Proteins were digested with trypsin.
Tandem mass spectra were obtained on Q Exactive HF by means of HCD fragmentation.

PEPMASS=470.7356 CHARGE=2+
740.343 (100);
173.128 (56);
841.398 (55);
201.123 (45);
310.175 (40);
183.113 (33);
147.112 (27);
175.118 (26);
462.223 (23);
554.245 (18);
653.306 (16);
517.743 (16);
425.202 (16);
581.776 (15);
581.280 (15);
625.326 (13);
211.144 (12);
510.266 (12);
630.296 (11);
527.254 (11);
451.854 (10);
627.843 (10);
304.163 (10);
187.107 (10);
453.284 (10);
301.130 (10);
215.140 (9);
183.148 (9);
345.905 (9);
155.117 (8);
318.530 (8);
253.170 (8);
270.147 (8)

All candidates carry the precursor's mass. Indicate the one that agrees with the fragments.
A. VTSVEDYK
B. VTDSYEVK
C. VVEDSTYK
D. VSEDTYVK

Best fit: A
Matches (b and y ions) = 8 for A, 5 for B, 3 for C and 4 for D.

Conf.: confident, 99%
Peak annotations: y1 (147.112); a2 (173.128); b2-H2O (183.113); int SV (187.107); b2 (201.123); b3-H2O (270.147); y2 (310.175); y3 (425.202); p-NH3^2 (462.223); y4 (554.245); y5 (653.306); y6 (740.343); y7 (841.398)